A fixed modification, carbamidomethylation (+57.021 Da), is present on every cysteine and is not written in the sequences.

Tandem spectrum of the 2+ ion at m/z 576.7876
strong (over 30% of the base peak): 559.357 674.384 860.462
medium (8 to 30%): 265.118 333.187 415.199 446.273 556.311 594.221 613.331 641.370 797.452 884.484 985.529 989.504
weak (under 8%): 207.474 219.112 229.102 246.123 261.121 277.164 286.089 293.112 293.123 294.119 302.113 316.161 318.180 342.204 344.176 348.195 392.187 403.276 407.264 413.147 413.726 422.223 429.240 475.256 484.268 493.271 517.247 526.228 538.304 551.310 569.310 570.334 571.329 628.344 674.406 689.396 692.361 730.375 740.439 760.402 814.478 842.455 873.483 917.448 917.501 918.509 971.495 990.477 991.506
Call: YEWDILASR (0.99)
Monoisotopic mass: 1151.5611 Da | Precursor mass error: -0.4 ppm | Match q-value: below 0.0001
Fragment matches:
mz,ion
265.118,a2
293.112,b2
302.113,int. WD
316.161,y3-NH3
333.187,y3
342.204,int. DIL
415.199,int. WDI
422.223,y7-NH3²⁺
429.240,y4-NH3
446.273,y4
559.357,y5
594.221,b4
674.384,y6
842.455,y7-H2O
860.462,y7
971.495,y8-H2O
989.504,y8

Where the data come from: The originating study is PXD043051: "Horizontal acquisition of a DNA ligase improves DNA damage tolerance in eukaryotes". The sample analysed here came from Adineta vaga. The sample: material: whole animal soluble protein extract. Proteolysis: trypsin. Instrument for these spectra: timsTOF Pro.